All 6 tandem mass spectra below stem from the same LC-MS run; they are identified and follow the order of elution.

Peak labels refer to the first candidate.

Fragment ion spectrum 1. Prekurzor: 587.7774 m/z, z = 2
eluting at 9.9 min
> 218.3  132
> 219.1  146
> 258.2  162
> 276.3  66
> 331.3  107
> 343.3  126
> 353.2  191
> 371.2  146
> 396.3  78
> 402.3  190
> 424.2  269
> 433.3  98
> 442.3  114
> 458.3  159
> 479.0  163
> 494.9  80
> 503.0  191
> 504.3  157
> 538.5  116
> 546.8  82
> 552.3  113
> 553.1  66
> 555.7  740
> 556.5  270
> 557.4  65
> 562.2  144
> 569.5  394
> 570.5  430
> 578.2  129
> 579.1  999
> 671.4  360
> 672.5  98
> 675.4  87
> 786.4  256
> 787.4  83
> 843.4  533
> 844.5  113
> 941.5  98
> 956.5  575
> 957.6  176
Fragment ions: p-H2O^2 at 579.1, y9 at 956.5, y8 at 843.4, y6 at 671.4, y7 or b8-H2O at 786.4, y3-H2O at 353.2, y9 M+1 at 957.6, y9^2 at 479.0, y4 at 458.3, b2 at 219.1, y3 or b4-H2O at 371.2, y8 M+1 at 844.5, y10^2 at 552.3, b9 at 941.5, y6 M+1 at 672.5
Call: AM(ox)IGN(deam)NVSHSK
Match confidence: 0.90
Runners-up: AM(ox)IGNN(deam)VSHSK [0.05]
The fragments leave the site open.
Mods: oxidation on M2 and deamidation on N5; Bonds covered: 6 of 10; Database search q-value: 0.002; Source protein: Large ribosomal subunit protein bL28 (rpmB, Q8A999); Position in protein: 12-22; Neutral mass: 1173.540 Da

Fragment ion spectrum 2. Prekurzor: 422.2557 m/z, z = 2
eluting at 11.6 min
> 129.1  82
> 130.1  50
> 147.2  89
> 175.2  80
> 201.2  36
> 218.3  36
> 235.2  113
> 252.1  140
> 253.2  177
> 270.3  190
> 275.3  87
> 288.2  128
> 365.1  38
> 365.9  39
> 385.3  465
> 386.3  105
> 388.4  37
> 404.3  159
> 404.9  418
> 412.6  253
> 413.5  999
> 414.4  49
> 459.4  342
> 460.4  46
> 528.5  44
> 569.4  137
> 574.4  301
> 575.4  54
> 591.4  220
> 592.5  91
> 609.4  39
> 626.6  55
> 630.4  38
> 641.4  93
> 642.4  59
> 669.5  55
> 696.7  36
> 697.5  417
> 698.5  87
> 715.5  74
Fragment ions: p-H2O^2 at 413.5, b3 at 385.3, b7 at 697.5, y5 at 459.4, y6 at 574.4, b2 at 270.3, b2-NH3 at 253.2, b2-H2O at 252.1, b5 at 569.4, b3 M+1 at 386.3, y1 at 147.2, y3 at 275.3, b7 M+1 at 698.5, y1-H2O at 129.1, a7 at 669.5, y6 M+1 at 575.4, y5 M+1 at 460.4, y7^2 at 365.9, b6-NH3 at 609.4, y4 at 388.4, y2 at 218.3, y2-NH3 at 201.2
Call: LRN(deam)AIGAK
Match confidence: 0.99
Mods: deamidation on N3; Bonds covered: 7 of 7; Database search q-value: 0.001; Source protein: Small ribosomal subunit protein uS8 (rpsH, Q8A490); Position in protein: 12-19; Neutral mass: 842.497 Da

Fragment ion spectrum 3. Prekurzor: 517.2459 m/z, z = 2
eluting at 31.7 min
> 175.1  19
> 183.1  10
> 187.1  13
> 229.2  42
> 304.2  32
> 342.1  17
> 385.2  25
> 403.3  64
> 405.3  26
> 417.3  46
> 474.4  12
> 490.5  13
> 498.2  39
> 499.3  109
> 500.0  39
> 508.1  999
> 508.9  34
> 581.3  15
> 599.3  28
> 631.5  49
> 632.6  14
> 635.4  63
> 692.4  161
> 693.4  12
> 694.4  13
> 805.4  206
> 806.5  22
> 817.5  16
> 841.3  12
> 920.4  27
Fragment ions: p-H2O^2 at 508.1, y7 at 805.4, y6 at 692.4, y7^2 at 403.3, y5 at 635.4, b2 at 229.2, y2 at 304.2, y8 at 920.4, y3 at 405.3, y7 M+1 at 806.5, y1 at 175.1, y6 M+1 at 693.4
Call: IDLGN(deam)DTER
Match confidence: 0.95
Mods: deamidation on N5; Bonds covered: 7 of 8; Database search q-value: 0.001; Source protein: PorT family protein (BatF92_23910, A0A139KJU6); Position in protein: 122-130; Neutral mass: 1032.477 Da

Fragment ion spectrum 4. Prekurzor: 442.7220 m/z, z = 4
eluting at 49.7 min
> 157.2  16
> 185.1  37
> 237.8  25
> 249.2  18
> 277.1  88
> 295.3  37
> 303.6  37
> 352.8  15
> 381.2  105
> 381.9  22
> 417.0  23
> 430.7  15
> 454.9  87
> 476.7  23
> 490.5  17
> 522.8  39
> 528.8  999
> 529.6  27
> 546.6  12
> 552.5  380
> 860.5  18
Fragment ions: y16^3 at 552.5, y8^2 at 381.2, y9^2 at 454.9, y9^3 at 303.6, y6^2 at 295.3, b2 at 185.1, y5^2 at 237.8, y4 at 417.0, y13^3 at 476.7, b8 at 860.5
Call: IAGVKEDFFGDN(deam)GGGKR
Match confidence: 0.95
Mods: deamidation on N12; Bonds covered: 8 of 16; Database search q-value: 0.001; Source protein: Porin family protein (DW011_22290, A0A173TQS5); Position in protein: 121-137; Neutral mass: 1766.859 Da

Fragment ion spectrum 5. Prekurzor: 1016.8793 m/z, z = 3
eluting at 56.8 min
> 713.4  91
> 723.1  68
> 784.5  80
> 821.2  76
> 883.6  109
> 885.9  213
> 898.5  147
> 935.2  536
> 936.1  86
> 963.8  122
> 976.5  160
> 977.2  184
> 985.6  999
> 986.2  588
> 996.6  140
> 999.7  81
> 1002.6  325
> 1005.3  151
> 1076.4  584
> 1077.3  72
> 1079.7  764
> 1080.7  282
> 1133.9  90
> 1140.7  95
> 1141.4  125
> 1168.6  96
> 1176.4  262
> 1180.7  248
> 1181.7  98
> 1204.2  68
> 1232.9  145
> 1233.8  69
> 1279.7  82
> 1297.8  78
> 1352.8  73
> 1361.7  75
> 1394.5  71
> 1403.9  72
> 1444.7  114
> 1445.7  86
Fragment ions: b18^2 at 985.6, y11 at 1079.7, y21^2 at 1076.4, b17^2 at 935.2, y11 M+1 at 1080.7, y23^2 at 1176.4, y12 at 1180.7, b16^2 at 885.9, b18-H2O^2 at 976.5, b8 at 898.5, y24^2 at 1232.9, y19^2 at 963.8, b13 at 1444.7, y9 at 883.6, y12 M+1 at 1181.7, b22^2 at 1168.6, y22^2 at 1140.7, y7 at 713.4, b13 M+1 at 1445.7, y13 at 1279.7, y8 at 784.5, b15^2 at 821.2, y26^2 at 1361.7, b23^2 at 1204.2, b13^2 at 723.1
Call: AKQQELAEPQVEAPVEVTPVVAAPVTTPK and a sodium ion in place of a proton (+21.982 Da), position not fixed by the fragments
Match confidence: 0.90
Neutral mass: 3047.616 Da

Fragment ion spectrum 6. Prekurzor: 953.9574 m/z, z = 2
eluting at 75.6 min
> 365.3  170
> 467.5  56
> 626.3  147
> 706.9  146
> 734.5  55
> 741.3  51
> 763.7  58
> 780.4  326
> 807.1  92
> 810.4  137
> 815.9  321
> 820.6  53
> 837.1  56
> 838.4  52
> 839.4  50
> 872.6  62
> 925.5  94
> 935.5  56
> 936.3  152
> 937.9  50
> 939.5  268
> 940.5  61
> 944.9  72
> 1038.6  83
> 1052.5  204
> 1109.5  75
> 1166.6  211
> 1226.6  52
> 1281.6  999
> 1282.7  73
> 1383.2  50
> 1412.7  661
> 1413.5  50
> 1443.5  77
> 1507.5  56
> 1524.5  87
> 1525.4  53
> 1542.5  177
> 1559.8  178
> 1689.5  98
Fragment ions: y11 at 1281.6, y12 at 1412.7, y13^2 at 780.4, y14^2 at 815.9, y8 at 939.5, y10 at 1166.6, y9 at 1052.5, y13 at 1559.8, b13 at 1542.5, y3 at 365.3, b5 at 626.3, y12^2 at 706.9, y7 at 810.4, b14 at 1689.5, y14-H2O^2 at 807.1, b13-H2O at 1524.5, b12 at 1443.5, y11 M+1 at 1282.7, p-H2O^2 at 944.9, y15^2 at 872.6, a4 at 467.5, b13-H2O M+1 at 1525.4, b7-NH3 at 838.4, b6 at 741.3, y12 M+1 at 1413.5
Call: YLAFMN(deam)NIENMTVFAK
Match confidence: 0.98
Mods: deamidation on N6; Bonds covered: 12 of 15; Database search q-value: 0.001; Source protein: Rubrerythrin (rbr, A0A0P0FUT1); Position in protein: 136-151; Neutral mass: 1905.900 Da

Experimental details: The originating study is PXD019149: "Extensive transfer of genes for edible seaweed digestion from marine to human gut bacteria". The sample comes from Bacteroides thetaiotaomicron. Cells harvested in mid-exponential phase; soluble proteome by sonication, then SDS-PAGE with 10 gel slices and trypsin digestion; nano-UPLC C18 reversed-phase on LTQ-Orbitrap. Sample conditions: strain: 3731. The peptides come from proteins digested with trypsin. Fragment spectra were generated by CID and measured on LTQ Orbitrap Classic. Low-resolution MS/MS; allow 0.5 m/z on fragment masses.